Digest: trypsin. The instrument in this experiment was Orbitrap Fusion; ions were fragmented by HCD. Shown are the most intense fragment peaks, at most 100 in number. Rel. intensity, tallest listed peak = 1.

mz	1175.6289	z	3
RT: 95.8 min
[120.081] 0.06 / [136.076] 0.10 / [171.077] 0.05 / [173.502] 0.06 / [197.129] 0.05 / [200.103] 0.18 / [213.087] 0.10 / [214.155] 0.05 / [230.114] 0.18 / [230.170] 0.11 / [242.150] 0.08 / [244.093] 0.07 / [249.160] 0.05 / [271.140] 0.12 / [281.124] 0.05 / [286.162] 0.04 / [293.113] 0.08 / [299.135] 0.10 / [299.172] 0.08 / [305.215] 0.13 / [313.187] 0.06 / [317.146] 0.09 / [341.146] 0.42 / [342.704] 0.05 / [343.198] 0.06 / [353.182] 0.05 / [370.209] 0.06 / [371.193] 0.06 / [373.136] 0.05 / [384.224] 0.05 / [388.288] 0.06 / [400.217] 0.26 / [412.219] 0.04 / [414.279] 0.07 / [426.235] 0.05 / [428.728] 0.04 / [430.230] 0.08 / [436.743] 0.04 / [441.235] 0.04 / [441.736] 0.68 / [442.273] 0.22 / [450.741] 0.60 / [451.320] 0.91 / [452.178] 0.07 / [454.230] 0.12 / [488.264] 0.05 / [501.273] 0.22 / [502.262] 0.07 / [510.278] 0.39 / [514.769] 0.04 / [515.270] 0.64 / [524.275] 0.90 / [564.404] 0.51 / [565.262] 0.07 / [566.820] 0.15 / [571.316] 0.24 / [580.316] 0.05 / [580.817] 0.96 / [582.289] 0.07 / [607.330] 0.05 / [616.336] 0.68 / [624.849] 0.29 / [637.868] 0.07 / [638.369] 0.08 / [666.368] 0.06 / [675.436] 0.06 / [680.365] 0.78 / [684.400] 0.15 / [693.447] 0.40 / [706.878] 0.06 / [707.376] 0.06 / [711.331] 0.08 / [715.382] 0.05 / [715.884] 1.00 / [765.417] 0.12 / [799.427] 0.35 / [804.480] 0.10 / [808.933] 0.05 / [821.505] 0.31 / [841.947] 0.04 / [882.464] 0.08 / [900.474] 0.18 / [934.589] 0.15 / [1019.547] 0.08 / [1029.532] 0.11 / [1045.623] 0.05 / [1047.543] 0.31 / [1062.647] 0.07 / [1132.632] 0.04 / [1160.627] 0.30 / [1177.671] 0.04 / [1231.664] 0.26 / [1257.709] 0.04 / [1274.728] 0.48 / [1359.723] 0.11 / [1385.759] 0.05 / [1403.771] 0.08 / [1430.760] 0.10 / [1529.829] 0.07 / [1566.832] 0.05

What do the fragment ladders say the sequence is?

The precursor ion at m/z 1175.6289 carries charge 3+, so its neutral mass is 3523.865 Da.

In the y series, reading runs from the C-terminus and begins at water plus a proton (19.018):
y1 451.320: +432.302 = K(+304.21)
y2 564.404: +113.084 = L/I
y3 693.447: +129.043 = E
y4 821.505: +128.058 = Q
y5 934.589: +113.084 = L/I
y6 1062.647: +128.058 = Q
y7 1177.671: +115.024 = D
y8 1274.728: +97.057 = P
y9 1403.771: +129.043 = E
y10 1566.832: +163.061 = Y
Difference between MH+ and the last y ion: 1958.04 = residues not identified by this step

b ladder from the N-terminus, baseline proton = 1.007:
b1 442.273: +441.266 = H with the terminal +304.21
b2 571.316: +129.043 = E
b3 684.400: +113.084 = L/I
b4 799.427: +115.027 = D
b5 900.474: +101.047 = T
b6 1047.543: +147.069 = F
b7 1160.627: +113.084 = L/I
b8 1231.664: +71.037 = A
b9 1359.723: +128.059 = Q
b10 1430.760: +71.037 = A
b11 1529.829: +99.069 = V

Joining the ladders at b 1529.829 and y 1566.832: 429.22 = residues not identified by this step

Partial sequence: [TMTpro]-HELDTFLAQAV(429.22 Da)YEPDQLQELK[TMTpro]. Mass does not tell L from I, so L stands for either.

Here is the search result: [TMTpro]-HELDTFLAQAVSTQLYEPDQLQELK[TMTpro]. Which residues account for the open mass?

- STQL: calculated 429.222, observed 429.22
Calculated mass 3523.870 Da; observed 3523.865 Da.

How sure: very high, 99%
Assignments:
120.081	F immonium
136.076	Y immonium
200.103	internal-AQ
213.087	internal-PD
214.155	internal-QL-CO
230.114	internal-TQ
242.150	internal-QL
244.093	internal-DQ
271.140	internal-AQA
286.162	b2 2+
293.113	internal-YE
299.135	internal-STQ-H2O
299.172	internal-QAV
305.215	intact tag
313.187	internal-LAQ
317.146	internal-STQ
341.146	internal-PDQ
342.704	b3 2+
343.198	internal-TQL
353.182	internal-LQE-H2O
370.209	internal-QLQ
371.193	internal-LQE
384.224	internal-LAQA
400.217	b4 2+
414.279	a1
430.230	internal-STQL
441.736	b5-H2O 2+
442.273	b1
450.741	b5 2+
451.320	y1
454.230	internal-PDQL
515.270	b6-H2O 2+
524.275	b6 2+
564.404	y2
571.316	b2
580.817	b7 2+
582.289	internal-PDQLQ
607.330	b8-H2O 2+
616.336	b8 2+
637.868	y8 2+
638.369	y8 2+ isotope
675.436	y3-H2O
680.365	b9 2+
684.400	b3
693.447	y3
706.878	b10-H2O 2+
707.376	b10-NH3 2+
711.331	internal-PDQLQE
715.884	b10 2+
765.417	b11 2+
799.427	b4
804.480	y4-NH3
808.933	b12 2+
821.505	y4
882.464	b5-H2O
900.474	b5
934.589	y5
1019.547	a6
1029.532	b6-H2O
1045.623	y6-NH3
1047.543	b6
1062.647	y6
1132.632	a7
1160.627	b7
1177.671	y7
1231.664	b8
1257.709	y8-NH3
1274.728	y8
1359.723	b9
1385.759	y9-H2O
1403.771	y9
1430.760	b10
1529.829	b11
1566.832	y10